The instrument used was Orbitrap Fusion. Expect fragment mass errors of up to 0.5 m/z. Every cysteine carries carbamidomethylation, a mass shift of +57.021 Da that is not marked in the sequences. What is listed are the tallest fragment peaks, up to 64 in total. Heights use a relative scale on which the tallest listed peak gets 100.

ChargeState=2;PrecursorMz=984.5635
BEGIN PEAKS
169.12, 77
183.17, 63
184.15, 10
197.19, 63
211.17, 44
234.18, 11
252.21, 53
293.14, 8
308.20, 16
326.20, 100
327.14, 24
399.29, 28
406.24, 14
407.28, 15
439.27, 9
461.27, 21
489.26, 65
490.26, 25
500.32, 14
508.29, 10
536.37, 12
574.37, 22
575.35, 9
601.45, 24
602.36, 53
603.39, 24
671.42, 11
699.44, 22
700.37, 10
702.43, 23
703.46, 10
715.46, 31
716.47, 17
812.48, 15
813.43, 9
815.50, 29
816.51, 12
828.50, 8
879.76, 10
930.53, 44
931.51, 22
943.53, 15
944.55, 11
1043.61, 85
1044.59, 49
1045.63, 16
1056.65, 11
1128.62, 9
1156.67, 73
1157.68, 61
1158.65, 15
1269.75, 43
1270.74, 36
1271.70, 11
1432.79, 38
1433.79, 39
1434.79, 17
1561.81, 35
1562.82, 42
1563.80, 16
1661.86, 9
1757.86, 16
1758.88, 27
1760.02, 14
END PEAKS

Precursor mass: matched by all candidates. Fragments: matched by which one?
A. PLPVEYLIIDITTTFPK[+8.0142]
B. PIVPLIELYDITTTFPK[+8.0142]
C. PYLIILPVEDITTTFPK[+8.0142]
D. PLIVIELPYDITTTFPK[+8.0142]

The answer is A, PLPVEYLIIDITTTFPK[+8.0142]. Matched b and y ions stand at 21 for A, 13 for B, 8 for C and 13 for D.

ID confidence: 99%
Peak annotations:
y9: 1043.61
y10: 1156.67
a2: 183.17
y10 M+1: 1157.68
y2: 252.21
y9 M+1: 1044.59
b2: 211.17
y8: 930.53
y11: 1269.75
y13 M+1: 1562.82
y12 M+1: 1433.79
y12: 1432.79
y11 M+1: 1270.74
y13: 1561.81
y7: 815.50
y3: 399.29
y5: 601.45
y6: 702.43
y8 M+1: 931.51
b6: 699.44
y15: 1757.86
b3: 308.20
b4: 407.28
b7: 812.48
y4: 500.32
y7 M+1: 816.51
b5: 536.37
y2-H2O: 234.18
a6: 671.42
a5: 508.29
b6 M+1: 700.37
y6 M+1: 703.46
y15^2: 879.76
b7 M+1: 813.43